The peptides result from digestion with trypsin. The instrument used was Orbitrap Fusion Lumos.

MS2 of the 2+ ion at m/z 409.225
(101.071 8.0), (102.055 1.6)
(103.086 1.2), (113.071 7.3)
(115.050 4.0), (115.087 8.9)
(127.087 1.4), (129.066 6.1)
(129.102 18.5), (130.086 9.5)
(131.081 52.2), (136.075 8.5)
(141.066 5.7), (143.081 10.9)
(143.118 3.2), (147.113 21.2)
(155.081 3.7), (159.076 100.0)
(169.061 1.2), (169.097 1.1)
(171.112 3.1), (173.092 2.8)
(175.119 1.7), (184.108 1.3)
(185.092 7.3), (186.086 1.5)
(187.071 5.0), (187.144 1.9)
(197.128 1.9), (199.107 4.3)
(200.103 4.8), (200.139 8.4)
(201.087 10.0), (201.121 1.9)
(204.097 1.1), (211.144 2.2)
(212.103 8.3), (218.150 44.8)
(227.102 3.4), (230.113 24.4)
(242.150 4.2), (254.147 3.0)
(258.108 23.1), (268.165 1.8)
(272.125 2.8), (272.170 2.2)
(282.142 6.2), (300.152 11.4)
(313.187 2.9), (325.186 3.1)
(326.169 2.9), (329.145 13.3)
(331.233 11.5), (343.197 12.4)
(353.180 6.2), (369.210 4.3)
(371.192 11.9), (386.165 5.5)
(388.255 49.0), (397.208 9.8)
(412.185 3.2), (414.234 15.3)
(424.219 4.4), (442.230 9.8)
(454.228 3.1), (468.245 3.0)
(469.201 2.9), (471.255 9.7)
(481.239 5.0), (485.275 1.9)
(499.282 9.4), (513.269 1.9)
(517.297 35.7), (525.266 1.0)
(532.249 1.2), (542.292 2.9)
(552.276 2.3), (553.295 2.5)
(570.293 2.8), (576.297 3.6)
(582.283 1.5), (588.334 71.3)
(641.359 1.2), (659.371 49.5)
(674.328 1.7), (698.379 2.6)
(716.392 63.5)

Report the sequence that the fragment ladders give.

A precursor at m/z 409.225 with charge 2+ means a neutral mass of 816.435 Da.

Series: y; read from: C-terminus; start: water plus a proton (19.018):
y1 147.113: +128.095 = K
y2 218.150: +71.037 = A
y3 331.233: +113.083 = L/I
y4 388.255: +57.022 = G
y5 517.297: +129.042 = E
y6 588.334: +71.037 = A
y7 659.371: +71.037 = A
y8 716.392: +57.021 = G
End of the y ladder to MH+: 101.05 = T

From the N-terminus, the b series, with one proton (1.007) as its origin:
b2 159.076: +158.069 = possibly A + S, or G + T
b3 230.113: +71.037 = A

Matched to TGAAEGLAK, 816.434 Da calc. The ladders do not distinguish L from I.

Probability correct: 0.99
Fragment ions: 147.11 (y1); 218.15 (y2); 331.23 (y3); 388.26 (y4); 517.30 (y5); 588.33 (y6); 659.37 (y7); 716.39 (y8); 159.08 (b2); 230.11 (b3); 129.10 (y1-18); 130.09 (y1-17); 200.14 (y2-18); 201.12 (y2-17); 499.28 (y5-18); 641.36 (y7-18); 698.38 (y8-18); 141.07 (b2-18); 212.10 (b3-18); 412.19 (b5-18); 469.20 (b6-18); 582.28 (b7-18); 131.08 (a2); 101.07 (int(GA-28)); 115.09 (int(AA-28)); 129.07 (int(GA)); 143.08 (int(AA)); 143.12 (int(GL-28)); 169.06 (int(EG-18)); 171.11 (int(GL)); 173.09 (int(AE-28)); 187.07 (int(EG)); 200.10 (int(GAA)); 201.09 (int(AE)); 242.15 (int(GLA)); 258.11 (int(AEG)); 272.13 (int(AAE)); 282.14 (int(EGL-18)); 300.15 (int(EGL)); 329.15 (int(GAAE)); 371.19 (int(AEGL)); 102.06 (E immonium)